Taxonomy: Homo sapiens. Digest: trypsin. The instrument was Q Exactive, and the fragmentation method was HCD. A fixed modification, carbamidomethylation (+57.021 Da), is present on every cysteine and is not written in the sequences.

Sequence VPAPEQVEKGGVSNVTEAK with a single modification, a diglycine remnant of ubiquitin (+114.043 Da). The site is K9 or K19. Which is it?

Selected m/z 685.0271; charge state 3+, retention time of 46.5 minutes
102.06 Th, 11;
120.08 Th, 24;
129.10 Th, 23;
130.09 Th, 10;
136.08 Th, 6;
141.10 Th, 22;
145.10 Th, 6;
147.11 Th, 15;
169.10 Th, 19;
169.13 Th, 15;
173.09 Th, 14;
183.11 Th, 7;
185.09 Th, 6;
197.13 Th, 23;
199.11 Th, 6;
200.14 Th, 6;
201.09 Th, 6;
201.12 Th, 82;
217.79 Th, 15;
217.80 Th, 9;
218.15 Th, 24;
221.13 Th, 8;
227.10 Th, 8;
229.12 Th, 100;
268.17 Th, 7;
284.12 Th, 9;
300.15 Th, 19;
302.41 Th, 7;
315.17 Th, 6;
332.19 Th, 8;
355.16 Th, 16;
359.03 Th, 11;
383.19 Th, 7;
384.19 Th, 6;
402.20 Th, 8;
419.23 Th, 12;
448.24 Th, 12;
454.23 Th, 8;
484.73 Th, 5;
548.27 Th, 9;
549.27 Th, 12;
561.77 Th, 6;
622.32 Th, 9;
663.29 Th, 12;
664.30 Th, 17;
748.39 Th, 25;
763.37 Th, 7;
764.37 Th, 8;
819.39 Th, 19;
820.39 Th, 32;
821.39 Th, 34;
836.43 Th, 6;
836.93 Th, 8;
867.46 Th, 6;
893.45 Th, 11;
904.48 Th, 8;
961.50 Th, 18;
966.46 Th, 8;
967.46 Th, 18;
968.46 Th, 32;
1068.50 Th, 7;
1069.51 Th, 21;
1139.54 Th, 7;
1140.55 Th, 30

A modification at K9 accounts for y1 at 147.11, y2 at 218.15 and y7 at 748.39, whereas one at K19 does not. Modified at K9: VPAPEQVEK(+114.04)GGVSNVTEAK.

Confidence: very strong
Fragment ions: [(201.12, "y2-17"), (748.39, "y7"), (218.15, "y2"), (197.13, "b2"), (129.10, "y1-18"), (961.50, "y10"), (355.16, "int. PEQ"), (147.11, "y1"), (169.13, "a2"), (448.24, "y4"), (893.45, "y16^2+"), (102.06, "imm. E"), (130.09, "y1-17"), (622.32, "b6"), (904.48, "y9"), (454.23, "int. PEQV"), (268.17, "b3"), (315.17, "int. NVT"), (200.14, "y2-18")]